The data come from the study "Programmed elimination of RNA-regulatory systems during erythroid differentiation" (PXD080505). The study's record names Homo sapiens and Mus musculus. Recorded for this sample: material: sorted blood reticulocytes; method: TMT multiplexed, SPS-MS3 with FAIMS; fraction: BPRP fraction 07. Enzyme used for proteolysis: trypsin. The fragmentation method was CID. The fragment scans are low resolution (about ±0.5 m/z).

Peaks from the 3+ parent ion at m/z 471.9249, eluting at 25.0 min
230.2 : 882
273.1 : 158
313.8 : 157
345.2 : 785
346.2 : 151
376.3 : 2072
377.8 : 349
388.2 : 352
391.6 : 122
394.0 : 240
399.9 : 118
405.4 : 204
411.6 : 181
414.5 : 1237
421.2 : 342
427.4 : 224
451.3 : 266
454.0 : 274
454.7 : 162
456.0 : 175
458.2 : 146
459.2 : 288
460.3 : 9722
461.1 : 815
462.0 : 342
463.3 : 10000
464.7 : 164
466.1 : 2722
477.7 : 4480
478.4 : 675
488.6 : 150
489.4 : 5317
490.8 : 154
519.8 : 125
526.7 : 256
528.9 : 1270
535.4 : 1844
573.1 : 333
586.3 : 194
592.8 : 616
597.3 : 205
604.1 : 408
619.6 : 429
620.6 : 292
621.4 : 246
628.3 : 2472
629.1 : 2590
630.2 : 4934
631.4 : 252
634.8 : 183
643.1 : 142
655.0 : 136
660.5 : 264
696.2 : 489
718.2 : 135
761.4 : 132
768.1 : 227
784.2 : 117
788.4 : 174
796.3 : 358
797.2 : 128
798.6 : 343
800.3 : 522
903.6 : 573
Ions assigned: y1 +K[+229.1629] = 376.3; y2 +I = 489.4; y5(2+) +GAD[+21.9819] = 377.8; y7(2+) +LS = 477.7; y8(2+) +D = 535.4; b1 +[+229.1629]-D = 345.2; b2 +D = 460.3; b4 +LS = 660.5; b7(2+) +GAD[+21.9819] = 463.3; precursor-H2O(3+) = 466.1; b2 M+1 = 461.1
Top hit: [+229.1629]-DDLSGADIK[+229.1629] with a sodium ion in place of a proton (+21.982 Da); the site is not settled
Conf.: 90%
Protein: 26S proteasome regulatory subunit 4 (PSMC1, P62191) | Measured neutral mass: 1412.753 Da